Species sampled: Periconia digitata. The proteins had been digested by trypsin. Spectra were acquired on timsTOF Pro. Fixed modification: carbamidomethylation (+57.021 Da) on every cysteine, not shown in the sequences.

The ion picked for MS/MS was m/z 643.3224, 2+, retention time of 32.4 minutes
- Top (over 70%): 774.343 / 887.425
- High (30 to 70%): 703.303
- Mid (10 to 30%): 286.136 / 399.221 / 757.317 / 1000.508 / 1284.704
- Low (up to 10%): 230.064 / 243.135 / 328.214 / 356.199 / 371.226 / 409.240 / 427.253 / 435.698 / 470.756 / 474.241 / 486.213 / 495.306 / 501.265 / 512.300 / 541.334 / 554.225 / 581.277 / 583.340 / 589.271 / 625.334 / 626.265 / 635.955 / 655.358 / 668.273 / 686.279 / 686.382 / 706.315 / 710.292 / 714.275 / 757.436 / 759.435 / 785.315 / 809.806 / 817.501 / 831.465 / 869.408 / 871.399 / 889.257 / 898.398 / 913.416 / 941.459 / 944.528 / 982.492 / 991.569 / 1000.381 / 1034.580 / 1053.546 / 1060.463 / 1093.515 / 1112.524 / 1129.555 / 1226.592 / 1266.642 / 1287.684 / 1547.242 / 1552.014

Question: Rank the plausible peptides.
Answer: (carb)-IEIIANDQGNR - strong

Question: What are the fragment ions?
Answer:
y4	474.24
y5	589.27
y6	703.30
y7	774.34
y8	887.43
y9	1000.51
y10	1129.56
b2	286.14
b3	399.22
b4	512.30
b5	583.34
y6-17	686.28
y7-17	757.32
y8-18	869.41
y8-17^2	435.70
y9-18	982.49
y10-17	1112.52
b10-18	1093.52
a3	371.23
int. EIIA	427.25

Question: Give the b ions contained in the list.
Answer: b2, b3, b4 and b5.